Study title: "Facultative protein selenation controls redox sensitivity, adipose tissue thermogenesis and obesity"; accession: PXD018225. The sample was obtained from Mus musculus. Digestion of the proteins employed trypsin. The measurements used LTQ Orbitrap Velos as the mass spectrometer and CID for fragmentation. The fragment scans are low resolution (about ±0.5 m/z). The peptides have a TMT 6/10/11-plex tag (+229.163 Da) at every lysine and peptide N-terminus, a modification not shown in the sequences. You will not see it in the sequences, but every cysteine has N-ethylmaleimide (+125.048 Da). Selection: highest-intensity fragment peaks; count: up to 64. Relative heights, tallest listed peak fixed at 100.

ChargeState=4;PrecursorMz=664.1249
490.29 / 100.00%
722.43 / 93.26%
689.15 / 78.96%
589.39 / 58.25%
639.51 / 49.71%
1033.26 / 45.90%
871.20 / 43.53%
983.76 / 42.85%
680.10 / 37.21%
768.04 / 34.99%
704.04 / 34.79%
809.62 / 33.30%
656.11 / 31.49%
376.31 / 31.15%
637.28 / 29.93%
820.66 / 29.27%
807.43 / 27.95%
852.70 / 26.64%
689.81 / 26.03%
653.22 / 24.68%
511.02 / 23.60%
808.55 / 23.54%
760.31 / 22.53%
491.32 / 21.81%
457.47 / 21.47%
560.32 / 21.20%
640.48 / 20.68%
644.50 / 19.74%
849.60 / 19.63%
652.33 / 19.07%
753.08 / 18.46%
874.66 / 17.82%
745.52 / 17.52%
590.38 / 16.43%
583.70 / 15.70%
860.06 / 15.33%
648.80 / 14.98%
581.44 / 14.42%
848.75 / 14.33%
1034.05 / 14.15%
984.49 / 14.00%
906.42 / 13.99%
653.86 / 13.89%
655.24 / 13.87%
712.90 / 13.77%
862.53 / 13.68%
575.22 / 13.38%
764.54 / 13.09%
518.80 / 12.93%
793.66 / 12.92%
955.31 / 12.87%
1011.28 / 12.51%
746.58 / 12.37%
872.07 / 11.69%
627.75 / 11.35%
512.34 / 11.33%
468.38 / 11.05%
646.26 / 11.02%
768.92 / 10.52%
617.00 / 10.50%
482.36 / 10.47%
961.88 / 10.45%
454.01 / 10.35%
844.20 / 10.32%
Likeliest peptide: unknown